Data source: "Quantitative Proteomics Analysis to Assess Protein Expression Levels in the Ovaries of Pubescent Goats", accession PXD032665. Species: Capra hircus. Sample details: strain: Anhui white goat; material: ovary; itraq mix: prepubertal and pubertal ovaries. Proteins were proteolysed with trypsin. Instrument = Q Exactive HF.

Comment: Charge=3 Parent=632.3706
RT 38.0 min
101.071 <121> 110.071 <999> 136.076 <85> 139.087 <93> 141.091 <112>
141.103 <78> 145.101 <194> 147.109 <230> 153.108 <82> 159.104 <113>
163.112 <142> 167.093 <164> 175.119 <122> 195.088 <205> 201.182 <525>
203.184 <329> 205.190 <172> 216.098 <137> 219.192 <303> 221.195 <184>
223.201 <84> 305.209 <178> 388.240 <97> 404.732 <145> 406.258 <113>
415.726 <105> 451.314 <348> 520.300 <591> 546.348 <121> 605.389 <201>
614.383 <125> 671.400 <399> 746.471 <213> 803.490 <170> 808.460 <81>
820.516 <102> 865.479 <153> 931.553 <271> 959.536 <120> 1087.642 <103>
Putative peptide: (+304.21)-TNILGQVGHGYK(+304.21) (prob. 99%)
Mods: an iTRAQ 8-plex tag on the N-terminus and an iTRAQ 8-plex tag on K12; Theoretical neutral mass: 1894.0886 Da; Share of listed intensity explained: 58%; Cleavages seen: 10 of 11; Measured neutral mass: 1894.090 Da; Residues the ladder does not order: none
What each peak is: imm. Q = 101.07; imm. H = 110.07; imm. Y = 136.08; int(GH-CO) = 167.09; int(GH) = 195.09; intact tag = 305.21; y4^2+ = 404.73; b1 = 406.26; y1 = 451.31; b2 = 520.30; a3 = 605.39; y2 = 614.38; y3 = 671.40; b4 = 746.47; b5 = 803.49; y4 = 808.46; y5 = 865.48; b6 = 931.55; b8 = 1087.64